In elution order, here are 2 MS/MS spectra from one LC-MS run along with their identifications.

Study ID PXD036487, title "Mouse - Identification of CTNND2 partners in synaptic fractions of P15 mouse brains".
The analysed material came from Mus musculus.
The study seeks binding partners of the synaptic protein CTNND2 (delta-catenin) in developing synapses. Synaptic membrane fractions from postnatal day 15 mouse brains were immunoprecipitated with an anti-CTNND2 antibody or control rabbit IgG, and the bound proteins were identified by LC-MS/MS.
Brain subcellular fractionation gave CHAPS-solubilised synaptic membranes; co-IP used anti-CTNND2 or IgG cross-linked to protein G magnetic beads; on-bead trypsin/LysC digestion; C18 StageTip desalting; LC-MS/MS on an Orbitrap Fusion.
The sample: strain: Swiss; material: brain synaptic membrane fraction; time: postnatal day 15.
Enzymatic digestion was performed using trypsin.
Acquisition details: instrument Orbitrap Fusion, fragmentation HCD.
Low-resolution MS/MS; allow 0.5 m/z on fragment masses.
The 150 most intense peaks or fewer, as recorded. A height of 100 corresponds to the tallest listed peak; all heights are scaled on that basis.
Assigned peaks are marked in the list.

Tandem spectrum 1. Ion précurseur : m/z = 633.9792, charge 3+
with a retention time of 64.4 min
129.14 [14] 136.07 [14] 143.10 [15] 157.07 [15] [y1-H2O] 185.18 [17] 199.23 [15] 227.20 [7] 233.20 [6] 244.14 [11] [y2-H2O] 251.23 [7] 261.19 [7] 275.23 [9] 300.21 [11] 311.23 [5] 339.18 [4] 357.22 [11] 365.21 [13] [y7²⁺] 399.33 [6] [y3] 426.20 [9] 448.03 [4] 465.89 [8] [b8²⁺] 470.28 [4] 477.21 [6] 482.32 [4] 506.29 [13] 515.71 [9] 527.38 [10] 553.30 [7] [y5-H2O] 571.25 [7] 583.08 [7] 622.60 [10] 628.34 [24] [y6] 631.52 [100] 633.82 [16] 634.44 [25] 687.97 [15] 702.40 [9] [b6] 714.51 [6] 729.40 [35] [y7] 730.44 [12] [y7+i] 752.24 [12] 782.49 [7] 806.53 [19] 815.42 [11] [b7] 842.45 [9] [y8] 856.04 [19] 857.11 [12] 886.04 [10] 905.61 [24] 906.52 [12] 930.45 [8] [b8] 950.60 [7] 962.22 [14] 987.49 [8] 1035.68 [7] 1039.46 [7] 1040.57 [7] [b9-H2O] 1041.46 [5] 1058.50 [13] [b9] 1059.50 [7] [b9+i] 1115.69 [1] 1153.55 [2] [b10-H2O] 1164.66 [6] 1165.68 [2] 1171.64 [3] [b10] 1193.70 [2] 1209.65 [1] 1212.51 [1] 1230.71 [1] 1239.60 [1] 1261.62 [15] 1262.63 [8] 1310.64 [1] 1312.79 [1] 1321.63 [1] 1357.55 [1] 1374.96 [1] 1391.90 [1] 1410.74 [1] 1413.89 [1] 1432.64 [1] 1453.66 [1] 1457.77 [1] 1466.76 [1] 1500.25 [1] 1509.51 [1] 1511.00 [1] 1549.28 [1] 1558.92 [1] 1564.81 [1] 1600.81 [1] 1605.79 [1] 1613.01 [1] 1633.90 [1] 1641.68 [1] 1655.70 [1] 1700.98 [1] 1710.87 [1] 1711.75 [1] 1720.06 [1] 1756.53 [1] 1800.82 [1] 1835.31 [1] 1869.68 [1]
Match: KMVDDLLDQITGGDHSR
Confidence in the match: very strong
Elemental formula: C78H130N24O29S | Cleavages seen: 7 of 16 | Measured neutral mass: 1898.916 Da

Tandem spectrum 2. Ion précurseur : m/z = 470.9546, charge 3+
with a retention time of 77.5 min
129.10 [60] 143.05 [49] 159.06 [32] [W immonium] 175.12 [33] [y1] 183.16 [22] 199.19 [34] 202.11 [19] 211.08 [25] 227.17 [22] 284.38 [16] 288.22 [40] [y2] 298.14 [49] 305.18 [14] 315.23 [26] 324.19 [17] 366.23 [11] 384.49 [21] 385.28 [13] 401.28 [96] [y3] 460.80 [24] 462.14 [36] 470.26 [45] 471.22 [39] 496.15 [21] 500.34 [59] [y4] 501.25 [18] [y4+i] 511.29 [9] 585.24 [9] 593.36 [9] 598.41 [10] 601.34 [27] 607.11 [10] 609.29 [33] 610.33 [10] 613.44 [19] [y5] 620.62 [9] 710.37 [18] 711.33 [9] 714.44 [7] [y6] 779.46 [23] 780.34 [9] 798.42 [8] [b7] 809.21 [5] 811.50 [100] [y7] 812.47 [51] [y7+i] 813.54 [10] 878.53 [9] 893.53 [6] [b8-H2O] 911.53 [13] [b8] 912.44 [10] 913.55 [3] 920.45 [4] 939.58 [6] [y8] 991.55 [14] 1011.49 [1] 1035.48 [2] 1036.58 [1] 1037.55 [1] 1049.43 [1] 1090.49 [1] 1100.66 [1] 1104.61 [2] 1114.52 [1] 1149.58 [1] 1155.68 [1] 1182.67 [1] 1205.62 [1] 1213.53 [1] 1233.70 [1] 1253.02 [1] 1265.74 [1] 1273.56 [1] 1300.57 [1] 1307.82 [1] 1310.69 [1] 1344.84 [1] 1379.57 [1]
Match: DGIWKPTLVILR
Confidence in the match: very strong
Elemental formula: C67H111N17O16 | Cleavages seen: 8 of 11 | Measured neutral mass: 1409.842 Da